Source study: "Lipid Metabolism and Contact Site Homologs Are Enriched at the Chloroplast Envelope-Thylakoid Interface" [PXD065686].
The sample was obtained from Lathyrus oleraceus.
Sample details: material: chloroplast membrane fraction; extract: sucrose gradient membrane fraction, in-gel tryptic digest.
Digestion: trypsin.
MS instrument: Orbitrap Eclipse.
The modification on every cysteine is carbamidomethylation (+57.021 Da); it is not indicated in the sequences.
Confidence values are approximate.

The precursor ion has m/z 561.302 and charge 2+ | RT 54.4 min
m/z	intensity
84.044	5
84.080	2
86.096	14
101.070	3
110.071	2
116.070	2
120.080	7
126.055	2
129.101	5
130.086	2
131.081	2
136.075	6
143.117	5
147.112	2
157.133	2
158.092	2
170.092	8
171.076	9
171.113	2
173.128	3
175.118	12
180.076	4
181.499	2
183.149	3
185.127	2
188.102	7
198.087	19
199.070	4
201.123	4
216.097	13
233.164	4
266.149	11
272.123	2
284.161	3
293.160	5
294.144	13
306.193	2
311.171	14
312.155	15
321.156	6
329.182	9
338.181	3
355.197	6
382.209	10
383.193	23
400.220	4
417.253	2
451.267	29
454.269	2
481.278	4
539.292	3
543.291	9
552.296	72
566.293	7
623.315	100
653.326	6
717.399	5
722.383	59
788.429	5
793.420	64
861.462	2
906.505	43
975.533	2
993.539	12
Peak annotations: imm. Q-NH3 (84.044); imm. L/I (86.096); a1 (101.070); imm. Y (136.075); int(AV-CO) (143.117); int(LA-CO) (157.133); y1-NH3 (158.092); int(AV) (171.113); int(SL-CO) (173.128); y1 (175.118); int(LA) (185.127); a2 (188.102); b2-H2O (198.087); b2-NH3 (199.070); int(SL) (201.123); b2 (216.097); int(VGD) (272.123); b3-H2O (311.171); y2-NH3 (321.156); b3 (329.182); y2 (338.181); b4-H2O (382.209); b4-NH3 (383.193); b4 (400.220); y3 (451.267); b5-H2O (481.278); prec-H2O²⁺ (552.296); y4 (566.293); y5 (623.315); b7-H2O (653.326); y6 (722.383); y7 (793.420); y8 (906.505); y9-H2O (975.533); y9 (993.539)
Candidates, best first:
- QSLAVGDIYR [firm]
Intensity explained: 80%
Bonds covered: 9 of 9
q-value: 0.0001
Taxon: Pisum sativum
Order not fixed by the main ion series: none